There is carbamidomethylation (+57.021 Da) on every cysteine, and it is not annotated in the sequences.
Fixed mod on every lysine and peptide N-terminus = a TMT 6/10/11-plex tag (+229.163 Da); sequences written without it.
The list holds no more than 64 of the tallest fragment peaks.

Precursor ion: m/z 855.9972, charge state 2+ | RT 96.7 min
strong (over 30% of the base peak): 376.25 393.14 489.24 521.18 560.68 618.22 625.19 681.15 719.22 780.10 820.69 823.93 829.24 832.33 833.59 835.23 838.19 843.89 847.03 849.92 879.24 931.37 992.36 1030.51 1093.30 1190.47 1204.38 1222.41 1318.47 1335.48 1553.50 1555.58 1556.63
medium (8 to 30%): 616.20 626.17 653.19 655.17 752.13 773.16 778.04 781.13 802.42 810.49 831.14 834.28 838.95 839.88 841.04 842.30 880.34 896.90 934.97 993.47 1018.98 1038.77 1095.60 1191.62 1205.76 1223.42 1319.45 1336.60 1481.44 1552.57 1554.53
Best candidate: YQCVVLTEIK, secure
Modifications: only the fixed ones; Precursor error: +0.4 ppm; Share of listed intensity explained: 57%; Bond coverage: 9 of 9; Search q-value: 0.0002; Protein match: Ubiquitin-like modifier-activating enzyme 6 (Uba6, Q8C7R4); Position in protein: 154-163
Labelled peaks: 376.25 is y(1), 489.24 is y(2), 618.22 is y(3), 719.22 is y(4), 832.33 is y(5), 931.37 is y(6), 1030.51 is y(7), 1190.47 is y(8), 1318.47 is y(9), 393.14 is b(1), 521.18 is b(2), 681.15 is b(3), 780.10 is b(4), 879.24 is b(5), 992.36 is b(6), 1093.30 is b(7), 1222.41 is b(8), 1335.48 is b(9), 1204.38 is b(8)-H2O, 653.19 is a(3), 752.13 is a(4), 847.03 is p-H2O²⁺, 781.13 is b(4) iso1, 880.34 is b(5) iso1, 993.47 is b(6) iso1, 1191.62 is y(8) iso1, 1223.42 is b(8) iso1, 1319.45 is y(9) iso1, 1336.60 is b(9) iso1

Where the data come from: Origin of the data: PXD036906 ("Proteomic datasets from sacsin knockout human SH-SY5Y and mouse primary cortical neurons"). The sample was sourced from Mus musculus. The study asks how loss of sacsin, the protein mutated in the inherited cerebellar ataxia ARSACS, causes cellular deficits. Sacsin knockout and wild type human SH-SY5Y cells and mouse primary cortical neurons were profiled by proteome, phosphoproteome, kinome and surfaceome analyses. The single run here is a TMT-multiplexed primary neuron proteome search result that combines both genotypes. Cleaved with trypsin. Fragmented using CID. MS2 resolution: low (0.5 m/z tolerance).